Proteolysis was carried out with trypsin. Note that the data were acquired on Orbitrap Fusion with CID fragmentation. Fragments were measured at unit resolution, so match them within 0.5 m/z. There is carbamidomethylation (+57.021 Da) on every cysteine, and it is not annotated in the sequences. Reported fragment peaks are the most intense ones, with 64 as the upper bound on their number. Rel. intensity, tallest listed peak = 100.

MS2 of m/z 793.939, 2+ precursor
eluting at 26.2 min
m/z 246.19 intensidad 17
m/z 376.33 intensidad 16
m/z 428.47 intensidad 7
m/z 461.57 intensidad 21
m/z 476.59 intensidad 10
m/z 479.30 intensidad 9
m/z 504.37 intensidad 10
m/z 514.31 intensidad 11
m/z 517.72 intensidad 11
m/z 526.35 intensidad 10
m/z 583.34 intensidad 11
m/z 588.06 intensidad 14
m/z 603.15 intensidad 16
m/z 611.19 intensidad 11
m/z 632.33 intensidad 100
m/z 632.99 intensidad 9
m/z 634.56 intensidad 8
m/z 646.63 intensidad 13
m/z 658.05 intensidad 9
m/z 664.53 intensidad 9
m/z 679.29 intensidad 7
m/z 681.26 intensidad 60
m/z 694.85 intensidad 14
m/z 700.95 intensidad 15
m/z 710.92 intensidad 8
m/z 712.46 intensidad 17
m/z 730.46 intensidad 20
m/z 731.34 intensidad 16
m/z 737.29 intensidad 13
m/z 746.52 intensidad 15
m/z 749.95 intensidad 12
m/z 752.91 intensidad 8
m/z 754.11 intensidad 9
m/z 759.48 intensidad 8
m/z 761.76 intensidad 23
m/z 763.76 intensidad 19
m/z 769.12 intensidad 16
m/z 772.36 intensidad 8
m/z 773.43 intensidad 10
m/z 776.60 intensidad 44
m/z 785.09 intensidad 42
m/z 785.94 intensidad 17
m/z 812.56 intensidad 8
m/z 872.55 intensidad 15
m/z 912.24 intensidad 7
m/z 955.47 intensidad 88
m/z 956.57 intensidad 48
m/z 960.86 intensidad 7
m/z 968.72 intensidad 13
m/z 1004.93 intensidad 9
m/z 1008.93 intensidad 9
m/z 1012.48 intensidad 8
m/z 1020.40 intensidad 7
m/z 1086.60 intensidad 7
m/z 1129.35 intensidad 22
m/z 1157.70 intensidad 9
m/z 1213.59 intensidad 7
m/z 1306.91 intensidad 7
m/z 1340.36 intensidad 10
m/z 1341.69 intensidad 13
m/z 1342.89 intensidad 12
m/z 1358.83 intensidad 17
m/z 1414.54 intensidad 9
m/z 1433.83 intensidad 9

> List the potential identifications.
LVTLREGADKEEAR [very high, 99%]

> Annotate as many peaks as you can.
246.19: y2+ | 504.37: y4+ | 583.34: b5+ | 632.33: y5+ | 712.46: b6+ | 737.29: y13++ | 785.09: precursor-H2O++ | 812.56: a8+ | 955.47: b9+ | 956.57: b9+ 13C | 1341.69: b12+ | 1342.89: b12+ 13C

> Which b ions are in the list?
b5, b6, b9 and b12.